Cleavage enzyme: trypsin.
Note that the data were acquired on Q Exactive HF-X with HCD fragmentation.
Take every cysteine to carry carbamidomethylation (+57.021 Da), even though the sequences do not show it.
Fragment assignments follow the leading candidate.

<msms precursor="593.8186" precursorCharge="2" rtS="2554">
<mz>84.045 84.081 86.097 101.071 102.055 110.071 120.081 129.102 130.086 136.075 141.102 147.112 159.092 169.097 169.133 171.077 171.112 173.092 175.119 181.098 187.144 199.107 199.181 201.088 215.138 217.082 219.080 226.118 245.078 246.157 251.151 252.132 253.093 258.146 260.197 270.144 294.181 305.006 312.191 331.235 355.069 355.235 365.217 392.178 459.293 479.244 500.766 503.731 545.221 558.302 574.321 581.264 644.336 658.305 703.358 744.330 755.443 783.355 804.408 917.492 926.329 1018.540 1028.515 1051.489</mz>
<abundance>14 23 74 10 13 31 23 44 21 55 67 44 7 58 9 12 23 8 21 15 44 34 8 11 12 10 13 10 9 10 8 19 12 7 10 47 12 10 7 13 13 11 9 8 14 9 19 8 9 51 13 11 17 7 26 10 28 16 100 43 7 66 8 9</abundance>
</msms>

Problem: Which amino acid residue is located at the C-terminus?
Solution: The residue is lysine (K).

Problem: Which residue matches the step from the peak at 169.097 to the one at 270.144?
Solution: Peak-to-peak difference 101.047; matches threonine (T), residue mass 101.048.

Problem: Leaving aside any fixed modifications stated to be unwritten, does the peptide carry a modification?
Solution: No, there is none to report.

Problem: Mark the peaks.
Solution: 147.112 -> y1 +K; 260.197 -> y2 +I; 331.235 -> y3 +A; 459.293 -> y4 +Q; 574.321 -> y5 +D; 703.358 -> y6 +E; 804.408 -> y7 +T; 917.492 -> y8 +I; 1018.540 -> y9 +T; 558.302 -> y10 2+ +P; 169.097 -> b2 +AP; 270.144 -> b3 +T; 129.102 -> y1-H2O; 130.086 -> y1-NH3; 500.766 -> y9-H2O 2+; 252.132 -> b3-H2O; 365.217 -> b4-H2O; 141.102 -> a2; 171.112 -> PT-CO internal; 181.098 -> PT-H2O internal; 187.144 -> TI-CO internal; 199.107 -> PT internal; 215.138 -> TI internal; 217.082 -> ED-CO internal; 245.078 -> ED internal; 294.181 -> PTI-H2O internal; 312.191 -> PTI internal; 84.045 -> Imm-E-H2O; 84.081 -> Imm-K-NH3; 86.097 -> Imm-L/I; 101.071 -> Imm-Q; 102.055 -> Imm-E

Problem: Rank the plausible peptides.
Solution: APTITEDQAIK (0.99)

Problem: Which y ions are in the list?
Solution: y1, y2, y3, y4, y5, y6, y7, y8, y9 and y10.